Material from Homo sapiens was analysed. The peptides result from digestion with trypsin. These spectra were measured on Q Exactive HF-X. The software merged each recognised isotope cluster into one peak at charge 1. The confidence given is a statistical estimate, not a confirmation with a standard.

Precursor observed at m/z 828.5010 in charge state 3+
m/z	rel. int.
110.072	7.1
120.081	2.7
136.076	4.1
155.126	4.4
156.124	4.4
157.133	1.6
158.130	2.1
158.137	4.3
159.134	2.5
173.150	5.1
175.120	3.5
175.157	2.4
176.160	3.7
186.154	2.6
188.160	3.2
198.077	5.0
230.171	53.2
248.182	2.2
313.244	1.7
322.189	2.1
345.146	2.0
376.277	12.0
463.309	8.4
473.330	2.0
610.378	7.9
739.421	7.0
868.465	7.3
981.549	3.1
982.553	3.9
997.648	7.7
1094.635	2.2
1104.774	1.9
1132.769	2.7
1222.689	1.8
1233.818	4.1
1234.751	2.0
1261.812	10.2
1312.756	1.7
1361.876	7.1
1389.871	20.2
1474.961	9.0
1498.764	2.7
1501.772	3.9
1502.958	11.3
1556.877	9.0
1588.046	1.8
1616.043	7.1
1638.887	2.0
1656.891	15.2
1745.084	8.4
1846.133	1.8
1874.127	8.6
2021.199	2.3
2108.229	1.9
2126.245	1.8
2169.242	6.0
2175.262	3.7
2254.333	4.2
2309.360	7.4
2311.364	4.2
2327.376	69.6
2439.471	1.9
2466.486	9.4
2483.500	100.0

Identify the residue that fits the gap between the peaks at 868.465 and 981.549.
Observed difference: 113.084. Matching residue: leucine or isoleucine (L/I). Residue mass: 113.084.

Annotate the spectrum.
376.277 → y1 +K[+229.1629]
463.309 → y2 +S
610.378 → y3 +F
739.421 → y4 +E
868.465 → y5 +E
981.549 → y6 +L
1094.635 → y7 +I
1222.689 → y8 +Q
1132.769 → b4
1261.812 → b5 +E
1389.871 → b6 +Q
1502.958 → b7 +I
1616.043 → b8 +L
1745.084 → b9 +E
1874.127 → b10 +E
2021.199 → b11 +F
2108.229 → b12 +S
1104.774 → a4
1233.818 → a5
1361.876 → a6
1474.961 → a7
1588.046 → a8
1846.133 → a10
2483.500 → prec
120.081 → imm F
230.171 → whole tag

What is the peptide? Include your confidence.
1) [+229.1629]-SK[+229.1629]TK[+229.1629]EQILEEFSK[+229.1629], almost certain, 99%

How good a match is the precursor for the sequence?
The deviation from the calculated m/z of 828.5012 is -0.3 ppm.

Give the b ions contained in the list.
b4, b5, b6, b7, b8, b9, b10, b11 and b12.

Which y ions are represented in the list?
y1, y2, y3, y4, y5, y6, y7 and y8.